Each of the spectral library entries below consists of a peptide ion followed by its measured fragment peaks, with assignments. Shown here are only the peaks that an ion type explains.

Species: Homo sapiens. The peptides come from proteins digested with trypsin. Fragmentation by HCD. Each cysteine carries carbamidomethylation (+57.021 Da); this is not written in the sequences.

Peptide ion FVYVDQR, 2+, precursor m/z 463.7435
```text
120.081 = 676 immonium F
136.076 = 172 immonium Y
158.093 = 16 y1-NH3+
175.120 = 89 y1+
219.150 = 717 a2+
235.145 = 105 int. VY-CO
244.093 = 14 int. DQ
247.145 = 154 b2+
263.139 = 40 int. VY
285.169 = 25 y2-H2O+
286.152 = 63 y2-NH3+
303.179 = 739 y2+
378.167 = 14 int. YVD
401.180 = 27 y3-NH3+
410.210 = 21 b3+
418.206 = 109 y3+
517.274 = 176 y4+
663.314 = 37 y5-NH3+
680.339 = 1000 y5+
779.407 = 93 y6+
```
Certainty: almost certain